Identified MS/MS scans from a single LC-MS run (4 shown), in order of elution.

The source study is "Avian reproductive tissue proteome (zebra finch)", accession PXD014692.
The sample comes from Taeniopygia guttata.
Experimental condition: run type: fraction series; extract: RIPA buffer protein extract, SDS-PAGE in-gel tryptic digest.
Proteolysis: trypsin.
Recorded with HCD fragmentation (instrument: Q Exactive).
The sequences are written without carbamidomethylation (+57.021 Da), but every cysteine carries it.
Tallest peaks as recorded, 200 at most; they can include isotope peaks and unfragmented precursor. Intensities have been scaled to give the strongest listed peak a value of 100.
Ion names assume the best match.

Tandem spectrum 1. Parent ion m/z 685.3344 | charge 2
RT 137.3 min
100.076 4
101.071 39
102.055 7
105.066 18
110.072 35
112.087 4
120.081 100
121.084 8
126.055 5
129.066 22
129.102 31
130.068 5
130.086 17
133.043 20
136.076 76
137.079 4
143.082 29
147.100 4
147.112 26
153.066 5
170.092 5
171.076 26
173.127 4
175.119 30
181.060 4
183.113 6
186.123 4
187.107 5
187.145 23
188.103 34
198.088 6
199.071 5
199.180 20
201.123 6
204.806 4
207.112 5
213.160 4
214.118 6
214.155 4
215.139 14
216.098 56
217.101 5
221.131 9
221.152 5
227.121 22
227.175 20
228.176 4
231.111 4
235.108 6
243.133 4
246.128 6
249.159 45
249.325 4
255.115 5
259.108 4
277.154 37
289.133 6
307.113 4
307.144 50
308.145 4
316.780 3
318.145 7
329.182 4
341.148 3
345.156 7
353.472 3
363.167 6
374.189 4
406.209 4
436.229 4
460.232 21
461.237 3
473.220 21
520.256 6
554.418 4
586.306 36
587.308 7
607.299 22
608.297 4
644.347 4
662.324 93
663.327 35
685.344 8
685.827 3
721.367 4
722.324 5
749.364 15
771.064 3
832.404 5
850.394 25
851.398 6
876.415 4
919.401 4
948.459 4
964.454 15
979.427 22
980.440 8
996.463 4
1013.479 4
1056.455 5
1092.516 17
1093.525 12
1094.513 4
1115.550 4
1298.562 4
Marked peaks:
147.112 → y1 +K
307.144 → y2 +C
406.209 → y3 +V
520.256 → y4 +N
1115.550 → y9
255.115 → b2 +[+26.0157]-PM
473.220 → b4 +FA
586.306 → b5 +I
749.364 → b6 +Y
964.454 → b8 +TN
129.102 → y1-H2O
130.086 → y1-NH3
289.133 → y2-H2O
832.404 → b7-H2O
227.121 → a2
374.189 → a3
721.367 → a6
120.081 → F immonium
133.043 → C(cam) immonium
136.076 → Y immonium
121.084 → F immonium isotope
137.079 → Y immonium isotope
308.145 → y2 isotope
587.308 → b5 isotope
Candidates, best first: {"[+26.0157]-PMFAIYTNVCK": 0.90}

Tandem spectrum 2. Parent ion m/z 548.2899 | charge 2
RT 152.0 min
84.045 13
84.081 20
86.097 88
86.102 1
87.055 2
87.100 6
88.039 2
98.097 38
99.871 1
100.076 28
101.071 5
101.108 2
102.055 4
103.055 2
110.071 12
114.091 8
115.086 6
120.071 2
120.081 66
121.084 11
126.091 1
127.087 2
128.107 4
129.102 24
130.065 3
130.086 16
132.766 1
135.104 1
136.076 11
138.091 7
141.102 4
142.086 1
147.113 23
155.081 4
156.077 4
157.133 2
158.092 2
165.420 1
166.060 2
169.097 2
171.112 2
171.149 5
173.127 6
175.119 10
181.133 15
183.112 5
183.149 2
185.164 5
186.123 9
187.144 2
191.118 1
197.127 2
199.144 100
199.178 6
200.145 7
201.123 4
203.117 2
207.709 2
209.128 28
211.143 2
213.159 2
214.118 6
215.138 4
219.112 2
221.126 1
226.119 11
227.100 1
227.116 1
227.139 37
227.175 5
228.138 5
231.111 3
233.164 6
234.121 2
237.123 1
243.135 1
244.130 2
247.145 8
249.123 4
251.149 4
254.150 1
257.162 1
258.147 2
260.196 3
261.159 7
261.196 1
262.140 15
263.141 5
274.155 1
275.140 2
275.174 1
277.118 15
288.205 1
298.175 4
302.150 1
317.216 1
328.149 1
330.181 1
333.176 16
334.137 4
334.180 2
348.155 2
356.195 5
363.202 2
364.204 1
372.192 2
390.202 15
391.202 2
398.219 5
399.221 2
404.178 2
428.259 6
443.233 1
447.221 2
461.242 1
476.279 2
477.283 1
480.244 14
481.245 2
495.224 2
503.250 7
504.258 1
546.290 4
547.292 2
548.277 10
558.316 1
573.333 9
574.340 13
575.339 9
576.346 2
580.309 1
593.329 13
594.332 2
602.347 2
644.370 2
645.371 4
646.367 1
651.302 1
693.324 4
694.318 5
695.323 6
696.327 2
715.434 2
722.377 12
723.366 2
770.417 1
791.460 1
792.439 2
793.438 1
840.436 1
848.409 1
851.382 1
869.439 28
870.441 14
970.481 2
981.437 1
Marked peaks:
147.113 → y1 +K
262.140 → y2 +D
333.176 → y3 +A
480.244 → y4 +F
593.329 → y5 +L
722.377 → y6 +E
869.439 → y7 +F
970.481 → y8 +T
126.091 → b1 +[+26.0157]-V
227.139 → b2 +T
503.250 → b4 +FE
129.102 → y1-H2O
130.086 → y1-NH3
244.130 → y2-H2O
209.128 → b2-H2O
356.195 → b3-H2O
98.097 → a1
199.144 → a2
191.118 → int(FA-CO)
215.138 → int(EL-CO)
219.112 → int(FA)
231.111 → int(TF-H2O)
233.164 → int(LF-CO)
243.135 → int(EL)
249.123 → int(TF)
261.159 → int(LF)
277.118 → int(FE)
334.137 → int(FAD)
372.192 → int(FEL-H2O)
390.202 → int(FEL)
447.221 → int(LFAD)
461.242 → int(ELFA)
84.045 → E-H2O immonium
84.081 → K-NH3 immonium
86.097 → L/I immonium
88.039 → D immonium
101.108 → K immonium
102.055 → E immonium
120.081 → F immonium
87.100 → L/I immonium isotope
121.084 → F immonium isotope
263.141 → y2 isotope
334.180 → y3 isotope
391.202 → int(FEL) isotope
481.245 → y4 isotope
594.332 → y5 isotope
870.441 → y7 isotope
Candidates, best first: {"[+26.0157]-VTFELFADK": 0.85}

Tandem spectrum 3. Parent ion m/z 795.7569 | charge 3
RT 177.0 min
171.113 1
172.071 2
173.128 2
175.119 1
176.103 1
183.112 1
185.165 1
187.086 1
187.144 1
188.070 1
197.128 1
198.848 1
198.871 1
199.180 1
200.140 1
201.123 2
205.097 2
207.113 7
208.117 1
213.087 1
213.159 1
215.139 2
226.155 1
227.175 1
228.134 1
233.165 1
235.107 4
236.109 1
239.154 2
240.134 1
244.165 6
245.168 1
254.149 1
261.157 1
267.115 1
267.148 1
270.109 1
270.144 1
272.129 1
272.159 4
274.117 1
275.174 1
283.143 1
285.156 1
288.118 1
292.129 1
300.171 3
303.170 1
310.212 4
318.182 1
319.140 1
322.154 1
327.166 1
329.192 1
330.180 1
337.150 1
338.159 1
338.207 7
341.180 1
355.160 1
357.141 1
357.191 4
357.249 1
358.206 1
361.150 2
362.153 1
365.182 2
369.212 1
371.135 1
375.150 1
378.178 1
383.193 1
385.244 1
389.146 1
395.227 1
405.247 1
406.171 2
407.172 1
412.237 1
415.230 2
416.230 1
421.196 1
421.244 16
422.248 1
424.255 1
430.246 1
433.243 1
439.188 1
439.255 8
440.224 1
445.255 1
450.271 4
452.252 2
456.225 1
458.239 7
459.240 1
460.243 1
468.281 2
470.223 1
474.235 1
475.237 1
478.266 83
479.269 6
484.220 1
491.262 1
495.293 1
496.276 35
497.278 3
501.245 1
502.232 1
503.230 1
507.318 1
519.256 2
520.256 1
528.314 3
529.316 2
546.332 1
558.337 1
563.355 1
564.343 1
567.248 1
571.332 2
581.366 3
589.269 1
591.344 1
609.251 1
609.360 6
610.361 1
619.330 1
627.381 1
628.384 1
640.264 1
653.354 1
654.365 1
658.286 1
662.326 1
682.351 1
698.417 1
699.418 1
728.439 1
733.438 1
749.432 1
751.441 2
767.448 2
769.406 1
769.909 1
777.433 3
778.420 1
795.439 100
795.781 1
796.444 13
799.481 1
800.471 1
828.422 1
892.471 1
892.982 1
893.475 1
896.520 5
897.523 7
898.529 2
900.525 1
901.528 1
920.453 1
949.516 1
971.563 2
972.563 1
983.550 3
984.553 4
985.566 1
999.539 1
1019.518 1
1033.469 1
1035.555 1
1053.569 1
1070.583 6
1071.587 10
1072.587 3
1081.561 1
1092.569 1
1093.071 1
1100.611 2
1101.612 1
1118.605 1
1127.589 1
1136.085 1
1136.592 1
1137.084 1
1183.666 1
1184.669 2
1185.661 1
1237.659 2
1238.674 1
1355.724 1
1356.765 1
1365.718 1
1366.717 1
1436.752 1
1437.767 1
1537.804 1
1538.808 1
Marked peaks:
175.119 → y1 +R
445.255 → y4 +GVN
558.337 → y5 +I
728.439 → y7 +GI
799.481 → y8 +A
900.525 → y9 +T
971.563 → y10 +A
1100.611 → y11 +E
1237.659 → y12 +H
619.330 → y12++
1365.718 → y13 +Q
1436.752 → y14 +A
1537.804 → y15 +T
769.406 → y15++
892.471 → y17++ +FV
999.539 → y19++ +TI
1092.569 → y21++ +GE
1136.085 → y22++ +S
201.123 → b2 +IS
1127.589 → y22-NH3++
183.112 → b2-H2O
240.134 → b3-H2O
470.223 → b5-H2O
173.128 → a2
769.909 → y15++ isotope
901.528 → y9 isotope
972.563 → y10 isotope
1093.071 → y21++ isotope
1101.612 → y11 isotope
1136.592 → y22++ isotope
1137.084 → y22++ 2nd isotope
1366.717 → y13 isotope
1437.767 → y14 isotope
1538.808 → y15 isotope
Candidates, best first: {"ISGETIFVTAQHEATAGIIGVNR selected as M+1": 0.90}

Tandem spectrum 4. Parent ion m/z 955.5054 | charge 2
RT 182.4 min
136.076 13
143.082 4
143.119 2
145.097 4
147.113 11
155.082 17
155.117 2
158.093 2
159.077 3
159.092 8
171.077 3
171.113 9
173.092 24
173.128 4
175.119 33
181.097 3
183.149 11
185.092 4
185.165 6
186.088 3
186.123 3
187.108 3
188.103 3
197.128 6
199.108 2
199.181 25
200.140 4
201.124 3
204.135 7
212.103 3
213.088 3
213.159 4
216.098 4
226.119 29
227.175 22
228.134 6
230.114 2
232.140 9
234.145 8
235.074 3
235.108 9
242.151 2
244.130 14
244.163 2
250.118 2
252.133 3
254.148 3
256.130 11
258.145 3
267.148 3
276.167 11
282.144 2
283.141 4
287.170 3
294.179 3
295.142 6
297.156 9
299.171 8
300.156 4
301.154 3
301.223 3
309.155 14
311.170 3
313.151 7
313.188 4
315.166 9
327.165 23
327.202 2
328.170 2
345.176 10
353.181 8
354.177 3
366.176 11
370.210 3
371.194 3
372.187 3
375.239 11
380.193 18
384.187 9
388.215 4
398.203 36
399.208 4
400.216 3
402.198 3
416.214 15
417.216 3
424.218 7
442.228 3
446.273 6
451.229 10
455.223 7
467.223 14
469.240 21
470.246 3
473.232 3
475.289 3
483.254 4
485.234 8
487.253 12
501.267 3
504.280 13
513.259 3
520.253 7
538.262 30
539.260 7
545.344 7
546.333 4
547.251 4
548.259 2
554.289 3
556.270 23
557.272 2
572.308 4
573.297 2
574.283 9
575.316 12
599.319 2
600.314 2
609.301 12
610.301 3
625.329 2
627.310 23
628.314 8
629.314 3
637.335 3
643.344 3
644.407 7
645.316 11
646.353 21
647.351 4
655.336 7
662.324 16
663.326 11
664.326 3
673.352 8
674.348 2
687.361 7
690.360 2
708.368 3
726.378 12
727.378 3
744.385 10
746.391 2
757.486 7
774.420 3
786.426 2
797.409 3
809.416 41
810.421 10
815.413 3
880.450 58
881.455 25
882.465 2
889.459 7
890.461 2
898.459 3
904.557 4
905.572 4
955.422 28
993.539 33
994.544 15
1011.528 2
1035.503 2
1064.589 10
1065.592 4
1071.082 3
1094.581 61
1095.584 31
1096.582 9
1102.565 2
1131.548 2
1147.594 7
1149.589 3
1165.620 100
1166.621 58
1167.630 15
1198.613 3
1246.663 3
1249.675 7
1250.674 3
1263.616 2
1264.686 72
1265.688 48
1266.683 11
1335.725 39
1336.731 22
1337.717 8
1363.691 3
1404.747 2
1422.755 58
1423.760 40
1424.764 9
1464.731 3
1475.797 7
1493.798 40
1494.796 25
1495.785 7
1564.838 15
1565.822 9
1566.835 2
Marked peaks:
175.119 → y1 +R
276.167 → y2 +T
375.239 → y3 +V
504.280 → y4 +E
575.316 → y5 +A
646.353 → y6 +A
809.416 → y7 +Y
880.450 → y8 +A
993.539 → y9 +L
1094.581 → y10 +T
1165.620 → y11 +A
1264.686 → y12 +V
1335.725 → y13 +A
1422.755 → y14 +S
1493.798 → y15 +A
1564.838 → y16 +A
173.092 → b2 +AT
244.130 → b3 +A
345.176 → b4 +T
416.214 → b5 +A
487.253 → b6 +A
574.283 → b7 +S
645.316 → b8 +A
744.385 → b9 +V
158.093 → y1-NH3
1404.747 → y14-H2O
1475.797 → y15-H2O
155.082 → b2-H2O
226.119 → b3-H2O
327.165 → b4-H2O
398.203 → b5-H2O
469.240 → b6-H2O
556.270 → b7-H2O
627.310 → b8-H2O
726.378 → b9-H2O
797.409 → b10-H2O
898.459 → b11-H2O
145.097 → a2
143.082 → int(AA)
143.119 → int(AV-CO)
159.077 → int(AS)
171.113 → int(AV)
173.128 → int(VT-CO)
201.124 → int(VT)
212.103 → int(AAS-H2O)
230.114 → int(AAS)
235.108 → int(AY)
242.151 → int(AVA)
258.145 → int(SAV)
282.144 → int(AEV-H2O)
300.156 → int(AEV)
301.154 → int(AASA)
315.166 → int(ATAA)
371.194 → int(AAEV)
136.076 → Y immonium
328.170 → b4-H2O isotope
399.208 → b5-H2O isotope
417.216 → b5 isotope
470.246 → b6-H2O isotope
557.272 → b7-H2O isotope
628.314 → b8-H2O isotope
629.314 → b8-H2O 2nd isotope
647.351 → y6 isotope
727.378 → b9-H2O isotope
810.421 → y7 isotope
881.455 → y8 isotope
882.465 → y8 2nd isotope
994.544 → y9 isotope
1095.584 → y10 isotope
1096.582 → y10 2nd isotope
1166.621 → y11 isotope
1167.630 → y11 2nd isotope
1265.688 → y12 isotope
1266.683 → y12 2nd isotope
1336.731 → y13 isotope
1423.760 → y14 isotope
1424.764 → y14 2nd isotope
1494.796 → y15 isotope
Candidates, best first: {"ATATAASAVATLAYAAEVTR selected as M+1": 0.99}